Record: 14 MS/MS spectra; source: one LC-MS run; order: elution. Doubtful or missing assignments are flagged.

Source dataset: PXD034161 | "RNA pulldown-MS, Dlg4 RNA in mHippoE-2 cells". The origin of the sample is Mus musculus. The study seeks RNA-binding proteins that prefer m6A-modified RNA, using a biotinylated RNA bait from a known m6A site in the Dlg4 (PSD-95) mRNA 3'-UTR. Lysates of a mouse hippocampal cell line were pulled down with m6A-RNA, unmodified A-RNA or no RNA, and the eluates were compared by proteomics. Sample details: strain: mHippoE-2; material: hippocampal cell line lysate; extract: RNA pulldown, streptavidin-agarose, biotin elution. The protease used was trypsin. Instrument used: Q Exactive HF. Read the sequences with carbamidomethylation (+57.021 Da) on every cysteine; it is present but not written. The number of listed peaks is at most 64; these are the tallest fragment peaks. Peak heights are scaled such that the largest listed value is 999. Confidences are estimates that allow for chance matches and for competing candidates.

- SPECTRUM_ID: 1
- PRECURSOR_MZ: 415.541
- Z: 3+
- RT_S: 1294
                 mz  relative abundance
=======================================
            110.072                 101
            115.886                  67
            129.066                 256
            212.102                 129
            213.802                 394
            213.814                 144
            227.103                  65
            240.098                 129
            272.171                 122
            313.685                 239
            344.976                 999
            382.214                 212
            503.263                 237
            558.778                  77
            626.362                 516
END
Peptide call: [-17.0265]-QQNQHPEKPR
Reliability: probable
Runners-up: -
Formula: C52H81N19O17
Intensity explained: 50%
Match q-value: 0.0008
Organism: Mus musculus
Matched peaks:
110.072,H immonium
212.102,a2
227.103,internal PE
240.098,b2
272.171,y2
313.685,y5++
382.214,y6++
503.263,y8++
558.778,y9-NH3++
626.362,y5

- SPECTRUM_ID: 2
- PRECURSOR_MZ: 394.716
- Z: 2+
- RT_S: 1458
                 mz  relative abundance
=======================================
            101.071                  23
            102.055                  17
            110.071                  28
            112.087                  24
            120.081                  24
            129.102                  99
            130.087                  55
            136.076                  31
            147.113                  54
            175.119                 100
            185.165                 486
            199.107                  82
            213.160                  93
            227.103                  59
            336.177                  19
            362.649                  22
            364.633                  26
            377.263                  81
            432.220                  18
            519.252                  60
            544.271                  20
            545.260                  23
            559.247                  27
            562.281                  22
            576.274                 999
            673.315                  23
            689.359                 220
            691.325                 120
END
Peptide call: VLGSQER
Reliability: confident
Runners-up: -
Formula: C32H57N11O12
Intensity explained: 73%
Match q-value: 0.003
Organism: Mus musculus
Matched peaks:
101.071,Q immonium
102.055,E immonium
112.087,R-NH3 immonium
175.119,y1
185.165,a2
213.160,b2
336.177,y6-H2O++
432.220,y3
519.252,y4
559.247,y5-NH3
576.274,y5
689.359,y6

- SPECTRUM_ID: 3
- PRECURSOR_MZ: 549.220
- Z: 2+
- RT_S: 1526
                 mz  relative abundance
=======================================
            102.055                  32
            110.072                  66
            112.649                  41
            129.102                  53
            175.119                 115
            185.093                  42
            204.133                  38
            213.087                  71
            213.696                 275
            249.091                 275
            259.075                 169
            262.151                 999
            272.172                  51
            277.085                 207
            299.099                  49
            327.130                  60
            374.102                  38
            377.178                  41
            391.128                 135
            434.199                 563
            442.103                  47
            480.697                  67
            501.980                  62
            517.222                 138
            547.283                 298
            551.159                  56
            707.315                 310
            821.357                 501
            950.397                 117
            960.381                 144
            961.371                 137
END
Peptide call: M[+15.9949]ENCLGDSR
Reliability: confident
Runners-up: -
Formula: C40H68N14O18S2
Intensity explained: 79%
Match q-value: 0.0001
Organism: Mus musculus
Matched peaks:
102.055,E immonium
175.119,y1
213.087,b2-CH4SO
249.091,a2
259.075,b2-H2O
262.151,y2
277.085,b2
327.130,b3-CH4SO
374.102,b3-NH3
377.178,y3
391.128,b3
434.199,y4
517.222,parent-CH4SO++
547.283,y5
551.159,b4
707.315,y6
821.357,y7
950.397,y8

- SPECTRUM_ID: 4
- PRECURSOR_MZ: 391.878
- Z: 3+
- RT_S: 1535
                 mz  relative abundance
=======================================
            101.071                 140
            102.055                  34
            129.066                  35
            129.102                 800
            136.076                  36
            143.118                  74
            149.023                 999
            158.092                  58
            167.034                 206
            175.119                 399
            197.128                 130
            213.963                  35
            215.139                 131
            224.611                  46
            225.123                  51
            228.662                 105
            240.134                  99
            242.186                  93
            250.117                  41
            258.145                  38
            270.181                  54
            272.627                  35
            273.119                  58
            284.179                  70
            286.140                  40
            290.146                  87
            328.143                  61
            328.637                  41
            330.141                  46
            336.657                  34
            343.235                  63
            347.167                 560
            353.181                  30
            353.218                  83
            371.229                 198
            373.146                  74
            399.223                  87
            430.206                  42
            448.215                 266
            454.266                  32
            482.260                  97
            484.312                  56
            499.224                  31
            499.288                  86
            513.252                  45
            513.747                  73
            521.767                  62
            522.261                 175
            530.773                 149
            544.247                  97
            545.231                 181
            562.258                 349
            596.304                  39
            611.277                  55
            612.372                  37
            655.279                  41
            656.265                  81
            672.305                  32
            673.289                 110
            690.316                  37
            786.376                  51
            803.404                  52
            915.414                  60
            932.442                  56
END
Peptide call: IKEIQNTGDR
Reliability: confident
Runners-up: -
Formula: C48H84N16O18
Intensity explained: 52%
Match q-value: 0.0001
Organism: Mus musculus
Matched peaks:
101.071,Q immonium
102.055,E immonium
158.092,y1-NH3
175.119,y1
224.611,y4++
240.134,internal KE-H2O
242.186,b2
258.145,internal KE
272.627,y5-H2O++
273.119,y2-NH3
290.146,y2
330.141,y3-NH3
336.657,y6-H2O++
343.235,a3
347.167,y3
353.218,b3-H2O
371.229,b3
430.206,y4-H2O
448.215,y4
484.312,b4
499.288,internal KEIQ
521.767,y9-H2O++
522.261,y9-NH3++
530.773,y9++
544.247,y5-H2O
545.231,y5-NH3
562.258,y5
612.372,b5
672.305,y6-H2O
673.289,y6-NH3
690.316,y6
786.376,y7-NH3
803.404,y7
915.414,y8-NH3
932.442,y8

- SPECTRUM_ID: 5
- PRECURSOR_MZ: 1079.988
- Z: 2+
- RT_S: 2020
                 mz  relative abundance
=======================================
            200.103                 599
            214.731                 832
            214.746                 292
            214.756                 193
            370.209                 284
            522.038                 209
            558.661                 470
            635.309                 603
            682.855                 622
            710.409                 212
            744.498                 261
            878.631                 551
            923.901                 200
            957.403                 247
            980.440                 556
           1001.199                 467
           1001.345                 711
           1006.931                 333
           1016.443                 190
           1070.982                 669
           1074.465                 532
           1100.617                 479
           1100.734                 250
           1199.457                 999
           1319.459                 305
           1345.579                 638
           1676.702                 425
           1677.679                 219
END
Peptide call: AQLGISEDHCEGEDRSEVK
Reliability: probable
Runners-up: -
Formula: C86H139N27O36S
Intensity explained: 32%
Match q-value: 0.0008
Organism: Mus musculus
Matched peaks:
200.103,b2
370.209,b4
923.901,y16++
957.403,b17++
980.440,y17++
1006.931,b18++
1070.982,parent-H2O++
1345.579,y11
1676.702,y14

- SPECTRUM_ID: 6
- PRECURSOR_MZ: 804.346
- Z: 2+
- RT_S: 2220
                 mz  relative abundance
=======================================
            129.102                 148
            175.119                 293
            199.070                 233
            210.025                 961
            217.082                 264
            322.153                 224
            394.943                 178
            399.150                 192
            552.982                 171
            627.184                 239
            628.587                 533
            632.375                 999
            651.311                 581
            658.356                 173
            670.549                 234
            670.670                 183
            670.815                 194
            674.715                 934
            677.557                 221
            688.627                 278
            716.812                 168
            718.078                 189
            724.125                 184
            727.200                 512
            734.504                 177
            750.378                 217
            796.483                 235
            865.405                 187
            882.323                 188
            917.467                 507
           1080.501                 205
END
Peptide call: [-17.0265]-QASEENTDVETVM[+15.9949]R
Reliability: confident
Runners-up: -
Formula: C63H102N18O29S
Intensity explained: 19%
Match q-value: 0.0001
Organism: Mus musculus
Matched peaks:
175.119,y1
322.153,y2
399.150,b4
651.311,y5
750.378,y6
865.405,y7
1080.501,y9

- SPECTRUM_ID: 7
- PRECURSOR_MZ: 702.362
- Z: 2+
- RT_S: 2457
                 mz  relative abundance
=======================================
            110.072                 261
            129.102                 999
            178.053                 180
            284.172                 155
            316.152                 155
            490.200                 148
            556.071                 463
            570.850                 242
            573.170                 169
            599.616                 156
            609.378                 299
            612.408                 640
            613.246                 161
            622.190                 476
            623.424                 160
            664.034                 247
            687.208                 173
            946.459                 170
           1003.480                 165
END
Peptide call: KSLEDAAEYIHK
Reliability: possible
Runners-up: -
Matched peaks:
110.072,H immonium
129.102,y1-H2O
284.172,y2
946.459,y8

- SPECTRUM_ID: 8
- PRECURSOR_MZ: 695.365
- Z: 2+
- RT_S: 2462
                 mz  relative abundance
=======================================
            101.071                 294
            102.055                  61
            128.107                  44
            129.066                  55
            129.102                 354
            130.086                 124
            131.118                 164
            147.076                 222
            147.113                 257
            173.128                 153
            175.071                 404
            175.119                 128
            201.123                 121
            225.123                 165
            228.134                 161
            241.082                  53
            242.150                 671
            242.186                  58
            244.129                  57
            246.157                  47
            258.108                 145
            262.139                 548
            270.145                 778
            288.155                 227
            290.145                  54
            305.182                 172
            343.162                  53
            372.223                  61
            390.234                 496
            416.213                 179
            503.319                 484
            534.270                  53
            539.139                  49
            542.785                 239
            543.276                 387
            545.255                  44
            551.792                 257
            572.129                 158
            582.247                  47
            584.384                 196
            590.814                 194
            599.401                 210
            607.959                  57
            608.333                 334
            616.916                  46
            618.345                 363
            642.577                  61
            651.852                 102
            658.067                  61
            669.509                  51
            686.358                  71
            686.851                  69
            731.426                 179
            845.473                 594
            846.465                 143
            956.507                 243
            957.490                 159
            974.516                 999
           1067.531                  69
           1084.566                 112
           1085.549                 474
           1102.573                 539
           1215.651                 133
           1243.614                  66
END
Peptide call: SSLQENLDLKDK
Reliability: confident
Runners-up: -
Formula: C58H100N16O23
Intensity explained: 83%
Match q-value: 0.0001
Organism: Mus musculus
Matched peaks:
101.071,Q immonium
102.055,E immonium
129.102,y1-H2O
130.086,y1-NH3
147.076,a2
147.113,y1
173.128,internal SL-CO
175.071,b2
201.123,internal SL
228.134,internal NL
242.150,internal LQ
242.186,internal LK
244.129,y2-H2O
258.108,internal QE
262.139,y2
270.145,b3-H2O
288.155,b3
343.162,internal NLD
372.223,y3-H2O
390.234,y3
416.213,b4
503.319,y4
542.785,y9-H2O++
543.276,y9-NH3++
545.255,b5
551.792,y9++
608.333,y10++
618.345,y5
651.852,y11++
686.358,parent-H2O++
686.851,parent-NH3++
731.426,y6
845.473,y7
956.507,y8-H2O
957.490,y8-NH3
974.516,y8
1084.566,y9-H2O
1085.549,y9-NH3
1102.573,y9
1215.651,y10
1243.614,b11

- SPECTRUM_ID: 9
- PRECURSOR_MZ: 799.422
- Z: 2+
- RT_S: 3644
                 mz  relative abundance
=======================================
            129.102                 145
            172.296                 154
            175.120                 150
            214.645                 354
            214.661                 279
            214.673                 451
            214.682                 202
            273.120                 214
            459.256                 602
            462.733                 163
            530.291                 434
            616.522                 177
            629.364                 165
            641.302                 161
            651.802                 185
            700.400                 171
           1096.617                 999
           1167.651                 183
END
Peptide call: SASGQAPLWAVAPSAGK
Reliability: probable
Runners-up: -
Formula: C71H112N20O22
Intensity explained: 56%
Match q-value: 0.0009
Organism: Mus musculus
Matched peaks:
129.102,y1-H2O
273.120,internal SGQ
459.256,y5
530.291,y6
629.364,y7
700.400,y8
1096.617,y11
1167.651,y12

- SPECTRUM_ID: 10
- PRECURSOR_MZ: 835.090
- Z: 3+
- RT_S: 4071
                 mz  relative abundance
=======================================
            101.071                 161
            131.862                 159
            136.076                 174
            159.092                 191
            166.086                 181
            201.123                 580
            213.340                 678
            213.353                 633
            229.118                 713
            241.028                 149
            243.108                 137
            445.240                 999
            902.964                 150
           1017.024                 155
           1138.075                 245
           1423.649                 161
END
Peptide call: VENQDLQVQLGHALQQAADPNSK
Reliability: possible
Runners-up: -
Matched peaks:
101.071,Q immonium
166.086,y3-NH3++
201.123,a2
229.118,b2
243.108,internal NQ
445.240,y4
902.964,y17++
1017.024,y19++
1138.075,y21++

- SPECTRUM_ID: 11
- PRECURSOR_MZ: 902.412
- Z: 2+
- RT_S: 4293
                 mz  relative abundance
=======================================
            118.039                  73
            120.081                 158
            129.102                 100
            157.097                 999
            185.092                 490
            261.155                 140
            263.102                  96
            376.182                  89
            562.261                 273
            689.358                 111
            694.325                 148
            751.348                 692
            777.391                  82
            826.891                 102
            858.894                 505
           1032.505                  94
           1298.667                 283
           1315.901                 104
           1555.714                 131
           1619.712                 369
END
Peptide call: SPPDM[+15.9949]DIDIELWDNK
Reliability: probable
Runners-up: -
Formula: C78H118N18O29S
Intensity explained: 63%
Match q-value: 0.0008
Organism: Mus musculus
Matched peaks:
129.102,y1-H2O
157.097,a2
185.092,b2
261.155,y2
376.182,y3
562.261,y4
826.891,y14-CH4SO++
858.894,y14++
1032.505,y8
1619.712,y13

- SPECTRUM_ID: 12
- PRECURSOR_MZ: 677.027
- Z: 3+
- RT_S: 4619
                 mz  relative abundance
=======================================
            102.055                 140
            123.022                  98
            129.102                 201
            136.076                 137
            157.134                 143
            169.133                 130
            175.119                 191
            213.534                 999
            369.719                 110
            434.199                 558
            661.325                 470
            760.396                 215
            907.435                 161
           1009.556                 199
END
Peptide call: LKELPVEEALM[+15.9949]VNLGSDR
Reliability: probable
Runners-up: -
Formula: C87H149N23O30S
Intensity explained: 52%
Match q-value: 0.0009
Organism: Mus musculus
Matched peaks:
102.055,E immonium
175.119,y1
434.199,y4
661.325,y6
760.396,y7
907.435,y8
1009.556,b9

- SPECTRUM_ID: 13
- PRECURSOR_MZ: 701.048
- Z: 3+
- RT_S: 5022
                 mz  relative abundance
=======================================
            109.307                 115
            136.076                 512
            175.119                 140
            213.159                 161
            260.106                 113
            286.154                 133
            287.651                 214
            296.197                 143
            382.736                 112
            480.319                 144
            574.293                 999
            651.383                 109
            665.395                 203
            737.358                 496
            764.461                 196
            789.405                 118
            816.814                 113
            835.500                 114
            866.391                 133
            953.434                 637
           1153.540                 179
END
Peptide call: LGGQLPVVAISLSEYPSSGAR
Reliability: probable
Runners-up: -
Formula: C93H153N25O30
Intensity explained: 83%
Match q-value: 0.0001
Organism: Mus musculus
Matched peaks:
136.076,Y immonium
175.119,y1
286.154,y3-NH3
287.651,y6++
296.197,internal PVV
480.319,internal PVVAI
574.293,y6
665.395,b7
737.358,y7
764.461,b8
835.500,b9
866.391,y8
953.434,y9
1153.540,y11

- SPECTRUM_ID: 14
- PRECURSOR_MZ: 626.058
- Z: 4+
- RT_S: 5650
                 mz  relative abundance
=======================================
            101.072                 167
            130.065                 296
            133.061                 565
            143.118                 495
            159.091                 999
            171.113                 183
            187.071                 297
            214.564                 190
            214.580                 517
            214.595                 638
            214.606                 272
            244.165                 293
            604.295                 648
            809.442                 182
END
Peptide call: AVEEGELLQDAVGEAWSLGSSEPK
Reliability: possible
Runners-up: -
Matched peaks:
101.072,Q immonium
143.118,a2
159.091,W immonium
171.113,b2
187.071,internal EG
244.165,y2
604.295,y6